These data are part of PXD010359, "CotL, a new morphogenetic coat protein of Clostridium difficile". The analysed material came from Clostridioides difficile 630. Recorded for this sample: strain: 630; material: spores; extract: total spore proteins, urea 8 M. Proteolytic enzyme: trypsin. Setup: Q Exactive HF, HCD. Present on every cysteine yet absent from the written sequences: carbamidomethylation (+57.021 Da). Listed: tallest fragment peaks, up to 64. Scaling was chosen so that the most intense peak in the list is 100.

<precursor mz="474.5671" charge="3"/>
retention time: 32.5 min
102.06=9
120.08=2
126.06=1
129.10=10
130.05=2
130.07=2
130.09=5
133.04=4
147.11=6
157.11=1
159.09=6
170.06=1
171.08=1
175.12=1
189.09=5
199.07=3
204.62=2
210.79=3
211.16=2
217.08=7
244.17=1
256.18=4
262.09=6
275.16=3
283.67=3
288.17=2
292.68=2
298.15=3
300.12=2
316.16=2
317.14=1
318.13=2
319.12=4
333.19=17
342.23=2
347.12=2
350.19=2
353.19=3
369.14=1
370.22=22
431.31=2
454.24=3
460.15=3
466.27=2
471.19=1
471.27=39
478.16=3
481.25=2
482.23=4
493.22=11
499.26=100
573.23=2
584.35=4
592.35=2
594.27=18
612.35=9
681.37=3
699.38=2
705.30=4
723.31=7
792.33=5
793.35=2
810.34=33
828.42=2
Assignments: y1 147.11, y2 333.19, y3 493.22, y4 594.27, y5 723.31, y6 810.34, b2 256.18, b3 370.22, b4 499.26, b5 612.35, b6 699.38, b6 2+ 350.19, b7 828.42, y1-H2O 129.10, y1-NH3 130.09, y2-NH3 316.16, y5-H2O 705.30, y6-H2O 792.33, b2-NH3 2+ 120.08, b3-NH3 353.19, b4-H2O 481.25, b4-NH3 482.23, b6-H2O 681.37, a3 342.23, a4 471.27, a5 584.35, internal-SE-CO 189.09, internal-SE-H2O 199.07, internal-SE 217.08, internal-TC 262.09, internal-SET-H2O 300.12, internal-SET 318.13, internal-CW-CO 319.12, internal-CW 347.12, internal-SETC 478.16, imm E 102.06, imm C(cam) 133.04, imm W 159.09
Interpretation: RVNEISETCWK
Confidence: 0.99
Modifications: only the fixed ones
Theoretical neutral mass: 1420.6769 Da
Matched intensity: 88%
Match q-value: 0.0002
Protein match: D-alanine--D-alanine ligase (ddl, Q18BS9)
Residues: 229-239
Precursor neutral mass: 1420.679 Da